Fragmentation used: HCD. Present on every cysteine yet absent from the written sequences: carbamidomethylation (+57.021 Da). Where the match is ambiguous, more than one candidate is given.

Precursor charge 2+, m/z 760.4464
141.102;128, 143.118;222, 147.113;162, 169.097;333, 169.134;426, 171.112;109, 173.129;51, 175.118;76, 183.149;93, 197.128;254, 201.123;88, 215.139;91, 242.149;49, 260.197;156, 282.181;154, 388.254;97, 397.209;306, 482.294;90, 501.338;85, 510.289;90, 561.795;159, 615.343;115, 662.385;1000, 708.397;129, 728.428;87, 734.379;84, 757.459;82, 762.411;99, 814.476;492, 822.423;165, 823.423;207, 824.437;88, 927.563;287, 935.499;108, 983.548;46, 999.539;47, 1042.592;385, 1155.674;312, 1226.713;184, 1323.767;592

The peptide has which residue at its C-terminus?
Lysine, written K.

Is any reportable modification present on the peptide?
None to report.

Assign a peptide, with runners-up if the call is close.
PVPALDLGQQLQLK
Assignment confidence: confident

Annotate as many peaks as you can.
141.102 int. PA-CO, 143.118 int. LG-CO, 147.113 y1, 169.097 int. PA, 169.134 a2, 171.112 int. LG, 197.128 b2, 242.149 int. QL, 260.197 y2, 282.181 int. PAL, 388.254 y3, 397.209 int. PALD, 501.338 y4, 510.289 int. PALDL, 662.385 y12^2, 757.459 y6, 814.476 y7, 927.563 y8, 1042.592 y9, 1155.674 y10, 1226.713 y11, 1323.767 y12